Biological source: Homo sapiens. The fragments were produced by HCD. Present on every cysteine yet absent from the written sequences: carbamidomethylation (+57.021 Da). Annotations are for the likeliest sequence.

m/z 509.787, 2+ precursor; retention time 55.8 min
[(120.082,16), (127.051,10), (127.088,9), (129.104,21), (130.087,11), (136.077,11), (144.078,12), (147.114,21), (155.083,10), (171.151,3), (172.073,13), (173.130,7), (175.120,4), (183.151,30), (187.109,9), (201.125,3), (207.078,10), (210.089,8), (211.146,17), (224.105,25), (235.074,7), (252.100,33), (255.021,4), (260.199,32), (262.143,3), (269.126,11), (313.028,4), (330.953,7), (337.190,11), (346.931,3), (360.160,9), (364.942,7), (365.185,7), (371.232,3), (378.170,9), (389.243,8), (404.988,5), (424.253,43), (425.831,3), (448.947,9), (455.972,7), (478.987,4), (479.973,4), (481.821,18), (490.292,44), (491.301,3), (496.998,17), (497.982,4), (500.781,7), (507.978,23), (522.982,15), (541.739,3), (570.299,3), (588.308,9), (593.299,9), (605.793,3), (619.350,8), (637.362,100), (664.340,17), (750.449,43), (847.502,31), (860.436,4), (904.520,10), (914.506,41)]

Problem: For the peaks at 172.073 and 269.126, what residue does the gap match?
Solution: Difference 97.053, in line with proline (P) (residue mass 97.053).

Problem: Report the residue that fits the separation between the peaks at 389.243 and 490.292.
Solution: For a gap of 101.049, the match is threonine (T), with residue mass 101.048.

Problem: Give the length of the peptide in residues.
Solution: Number of residues: 9.

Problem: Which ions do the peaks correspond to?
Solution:
147.114,y1 +K
260.199,y2 +L
389.243,y3 +E
490.292,y4 +T
637.362,y5 +F
750.449,y6 +L
847.502,y7 +P
424.253,y7^2+
904.520,y8 +G
172.073,b2 +NG
269.126,b3 +P
129.104,y1-18
130.087,y1-17
371.232,y3-18
619.350,y5-18
252.100,b3-17
365.185,b4-17
144.078,a2
500.781,precursor-18^2+
127.088,int(GP-28)
155.083,int(GP)
183.151,int(PL-28)
211.146,int(PL)
360.160,int(FTE-18)
378.170,int(FTE)
588.308,int(PLFTE)
120.082,immonium F

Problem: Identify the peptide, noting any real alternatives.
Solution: NGPLFTELK, high, 99%

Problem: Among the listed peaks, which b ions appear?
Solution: b2 and b3.